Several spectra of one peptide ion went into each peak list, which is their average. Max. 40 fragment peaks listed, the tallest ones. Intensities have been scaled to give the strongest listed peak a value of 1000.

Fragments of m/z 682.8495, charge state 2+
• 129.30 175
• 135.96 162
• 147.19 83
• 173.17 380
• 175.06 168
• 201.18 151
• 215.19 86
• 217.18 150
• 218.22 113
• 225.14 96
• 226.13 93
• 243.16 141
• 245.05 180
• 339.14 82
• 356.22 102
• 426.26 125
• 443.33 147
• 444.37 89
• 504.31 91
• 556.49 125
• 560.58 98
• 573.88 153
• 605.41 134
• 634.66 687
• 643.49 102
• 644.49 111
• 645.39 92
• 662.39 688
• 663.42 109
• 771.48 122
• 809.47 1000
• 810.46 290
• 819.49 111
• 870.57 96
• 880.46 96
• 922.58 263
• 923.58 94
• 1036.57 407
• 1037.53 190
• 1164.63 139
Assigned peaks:
y1+ +R: 175.06
y4+ +NSQ: 504.31
y5+ +T: 605.41
y6+ +G: 662.39
y7+ +F: 809.47
y8+ +L: 922.58
y9+ +N: 1036.57
y10+ +Q: 1164.63
b2+ +SL: 201.18
b4+ +QN: 443.33
b5+ +L: 556.49
y10-H2O++: 573.88
b4-NH3+: 426.26
a2+: 173.17
y6+ M+1: 663.42
y7+ M+1: 810.46
y8+ M+1: 923.58
y9+ M+1: 1037.53
Match: SLQNLFGTNSQR (prob. 0.99)
Theoretical neutral mass: 1363.6844 Da
Explained intensity: 60%
Backbone bonds with an ion: 8 of 11

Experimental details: The specimen is from Zea mays. The fragmentation method was HCD. MS2 resolution: low (0.5 m/z tolerance).